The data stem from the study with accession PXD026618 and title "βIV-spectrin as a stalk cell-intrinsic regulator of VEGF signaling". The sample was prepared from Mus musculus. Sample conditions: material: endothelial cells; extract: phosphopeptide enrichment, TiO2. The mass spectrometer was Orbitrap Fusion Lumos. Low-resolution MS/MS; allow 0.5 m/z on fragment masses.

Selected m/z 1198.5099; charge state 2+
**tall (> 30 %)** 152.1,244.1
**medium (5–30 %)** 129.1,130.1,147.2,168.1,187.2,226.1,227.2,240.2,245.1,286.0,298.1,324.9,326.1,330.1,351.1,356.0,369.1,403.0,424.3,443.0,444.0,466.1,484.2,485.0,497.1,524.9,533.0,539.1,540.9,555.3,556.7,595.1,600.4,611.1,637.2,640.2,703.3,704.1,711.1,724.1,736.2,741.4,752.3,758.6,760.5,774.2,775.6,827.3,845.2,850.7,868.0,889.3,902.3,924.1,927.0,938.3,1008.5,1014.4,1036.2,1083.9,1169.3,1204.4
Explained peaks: [(147.2, "y1+ +K"), (244.1, "y2+ +P"), (533.0, "y5+ +SSD"), (703.3, "y7+ +GL"), (774.2, "y8+ +A"), (845.2, "y9+ +A"), (902.3, "y10+ +G"), (736.2, "y15++"), (240.2, "b2+ +(-nh3)-QK"), (369.1, "b3+ +E"), (484.2, "b4+ +D"), (129.1, "y1-H2O+"), (226.1, "y2-H2O+"), (351.1, "b3-H2O+"), (466.1, "b4-H2O+"), (752.3, "b7-NH3+"), (1008.5, "b10-H2O+"), (927.0, "b20-H3PO4++"), (555.3, "a5+"), (741.4, "a7+"), (827.3, "y9-H2O+ or b18-H3PO4++")]
ID: (-nh3)-QKEDVEGVGTS(ph)DGEGAAGLSSDPK, tentative; (-nh3)-QKEDVEGVGT(ph)SDGEGAAGLSSDPK, tentative
Too few site-determining ions to place the modification firmly.
Neutral mass: 2395.005 Da